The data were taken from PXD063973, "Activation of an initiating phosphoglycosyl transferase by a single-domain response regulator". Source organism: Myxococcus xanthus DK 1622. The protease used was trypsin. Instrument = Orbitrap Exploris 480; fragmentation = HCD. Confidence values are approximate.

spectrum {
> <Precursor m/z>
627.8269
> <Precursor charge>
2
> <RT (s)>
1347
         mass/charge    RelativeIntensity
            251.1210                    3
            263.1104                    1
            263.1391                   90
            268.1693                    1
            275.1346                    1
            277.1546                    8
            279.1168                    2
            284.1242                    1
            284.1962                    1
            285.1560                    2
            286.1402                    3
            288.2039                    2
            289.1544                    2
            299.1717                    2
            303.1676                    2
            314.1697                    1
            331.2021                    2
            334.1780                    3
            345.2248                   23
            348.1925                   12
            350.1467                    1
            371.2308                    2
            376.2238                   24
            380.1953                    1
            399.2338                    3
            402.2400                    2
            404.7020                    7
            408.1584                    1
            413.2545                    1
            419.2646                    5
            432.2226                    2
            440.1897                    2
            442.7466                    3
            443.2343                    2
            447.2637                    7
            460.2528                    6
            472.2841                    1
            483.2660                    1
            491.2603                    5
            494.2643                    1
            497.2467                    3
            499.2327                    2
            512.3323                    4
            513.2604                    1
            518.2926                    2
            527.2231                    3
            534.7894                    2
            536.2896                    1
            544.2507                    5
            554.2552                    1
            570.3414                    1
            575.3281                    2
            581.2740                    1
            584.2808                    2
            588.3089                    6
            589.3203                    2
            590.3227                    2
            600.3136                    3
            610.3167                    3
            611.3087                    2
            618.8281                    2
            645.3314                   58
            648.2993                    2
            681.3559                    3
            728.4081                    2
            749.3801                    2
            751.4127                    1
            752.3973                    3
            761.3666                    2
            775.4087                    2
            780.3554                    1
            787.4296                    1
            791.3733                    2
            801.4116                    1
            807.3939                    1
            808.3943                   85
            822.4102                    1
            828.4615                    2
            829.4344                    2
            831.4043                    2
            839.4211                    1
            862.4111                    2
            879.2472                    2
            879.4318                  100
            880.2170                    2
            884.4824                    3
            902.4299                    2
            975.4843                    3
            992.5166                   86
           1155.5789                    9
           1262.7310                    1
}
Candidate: VYLAYGQDGLR (firm, 99%)
Formula: C57H87N15O17
Cleavages seen: 9 of 10
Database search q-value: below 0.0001
Protein match: Lipoprotein (MXAN_2423, Q1D9N0)
Protein positions: 415-425
Observed mass: 1253.639 Da
Residues the ladder does not order: L10-R11
Ions assigned: 288.2039 y2, 345.2248 y3, 460.2528 y4, 588.3089 y5, 645.3314 y6, 808.3943 y7, 404.7020 y7 2+, 879.4318 y8, 992.5166 y9, 1155.5789 y10, 263.1391 b2, 376.2238 b3, 447.2637 b4, 791.3733 y7-NH3, 862.4111 y8-NH3, 975.4843 y9-NH3, 419.2646 a4, 618.8281 precursor-H2O 2+, 277.1546 internal YL, 286.1402 internal DGL, 348.1925 internal YLA